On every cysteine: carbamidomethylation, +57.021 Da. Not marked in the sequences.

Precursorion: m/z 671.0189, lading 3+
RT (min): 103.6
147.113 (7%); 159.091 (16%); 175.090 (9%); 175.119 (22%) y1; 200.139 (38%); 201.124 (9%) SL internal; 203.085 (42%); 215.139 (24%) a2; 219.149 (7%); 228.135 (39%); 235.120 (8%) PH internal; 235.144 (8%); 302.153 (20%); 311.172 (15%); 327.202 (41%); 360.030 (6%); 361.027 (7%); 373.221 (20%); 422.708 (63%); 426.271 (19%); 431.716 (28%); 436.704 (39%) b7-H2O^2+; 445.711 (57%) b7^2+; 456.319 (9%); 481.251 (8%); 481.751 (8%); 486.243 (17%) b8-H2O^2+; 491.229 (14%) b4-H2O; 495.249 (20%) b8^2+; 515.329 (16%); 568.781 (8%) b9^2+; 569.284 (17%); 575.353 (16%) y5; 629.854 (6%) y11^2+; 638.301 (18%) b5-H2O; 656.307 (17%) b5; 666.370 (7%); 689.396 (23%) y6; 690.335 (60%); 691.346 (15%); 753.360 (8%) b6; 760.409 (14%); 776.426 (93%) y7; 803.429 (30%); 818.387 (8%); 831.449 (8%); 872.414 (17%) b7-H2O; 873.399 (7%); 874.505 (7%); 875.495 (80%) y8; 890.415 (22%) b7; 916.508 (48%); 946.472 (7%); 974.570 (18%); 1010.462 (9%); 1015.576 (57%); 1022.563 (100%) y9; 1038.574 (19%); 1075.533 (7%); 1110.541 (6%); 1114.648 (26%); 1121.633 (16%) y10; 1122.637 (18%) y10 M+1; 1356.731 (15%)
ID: ELEHFPHVFVSNSLSIR
Estimated probability: 0.99
Other contenders: -
Modified residues: none
Molecular formula: C92H139N25O26
Intensity explained: 45%
Bonds covered: 9 of 16
Precursor neutral mass: 2010.035 Da
Order taken from the database: E1-F5, S13-I16

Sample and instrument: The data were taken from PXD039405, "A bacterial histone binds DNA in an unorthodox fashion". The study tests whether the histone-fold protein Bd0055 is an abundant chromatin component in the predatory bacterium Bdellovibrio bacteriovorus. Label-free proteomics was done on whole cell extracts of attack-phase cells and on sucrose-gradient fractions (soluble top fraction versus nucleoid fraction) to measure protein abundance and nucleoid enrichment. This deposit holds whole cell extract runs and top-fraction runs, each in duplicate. Conditions of this sample: organism: Bdellovibrio bacteriovorus; material: cells; extract: whole cell extract; method: Q Exactive, HCD, 120 min gradient. Digestion protease: trypsin. Fragmentation type: HCD.